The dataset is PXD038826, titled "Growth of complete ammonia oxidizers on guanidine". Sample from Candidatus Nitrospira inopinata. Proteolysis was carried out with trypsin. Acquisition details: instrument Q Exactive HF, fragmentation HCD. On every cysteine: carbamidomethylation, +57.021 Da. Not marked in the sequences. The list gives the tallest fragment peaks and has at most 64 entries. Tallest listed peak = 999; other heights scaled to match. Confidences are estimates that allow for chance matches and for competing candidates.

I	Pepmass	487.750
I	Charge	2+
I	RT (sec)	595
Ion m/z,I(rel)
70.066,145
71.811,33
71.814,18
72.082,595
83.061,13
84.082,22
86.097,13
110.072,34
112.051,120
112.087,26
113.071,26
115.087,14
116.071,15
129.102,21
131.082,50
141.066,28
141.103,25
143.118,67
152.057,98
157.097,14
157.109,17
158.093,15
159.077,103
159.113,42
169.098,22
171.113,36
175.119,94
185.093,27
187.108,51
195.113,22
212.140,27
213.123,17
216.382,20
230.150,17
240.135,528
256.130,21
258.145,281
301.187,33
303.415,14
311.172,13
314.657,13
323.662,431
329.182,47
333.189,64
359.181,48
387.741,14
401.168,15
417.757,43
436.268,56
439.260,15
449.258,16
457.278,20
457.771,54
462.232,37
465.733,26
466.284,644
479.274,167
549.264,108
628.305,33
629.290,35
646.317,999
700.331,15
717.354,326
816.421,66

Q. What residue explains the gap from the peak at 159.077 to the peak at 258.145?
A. Gap: 99.068 | Match: valine (V) | Residue mass: 99.068

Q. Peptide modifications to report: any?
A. None.

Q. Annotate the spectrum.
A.
70.066  immonium P
72.082  immonium V
112.087  immonium R-NH3
131.082  a(2)
141.066  b(2)-H2O
141.103  int. AP-CO
143.118  int. VA-CO
157.097  int. PS-CO
157.109  y(1)-H2O
158.093  y(1)-NH3
159.077  b(2)
159.113  int. SV-CO
169.098  int. AP
171.113  int. VA
175.119  y(1)
185.093  int. PS
187.108  int. SV
230.150  a(3)
240.135  b(3)-H2O
256.130  int. APS
258.145  b(3)
301.187  a(4)
311.172  b(4)-H2O
314.657  y(6)-H2O++
323.662  y(6)++
329.182  b(4)
333.189  y(3)
359.181  y(7)++
401.168  int. PSES
462.232  y(4)
549.264  y(5)
628.305  y(6)-H2O
629.290  y(6)-NH3
646.317  y(6)
700.331  y(7)-NH3
717.354  y(7)
816.421  y(8)

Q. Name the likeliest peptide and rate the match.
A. ASVAPSESAR (confidence 99%)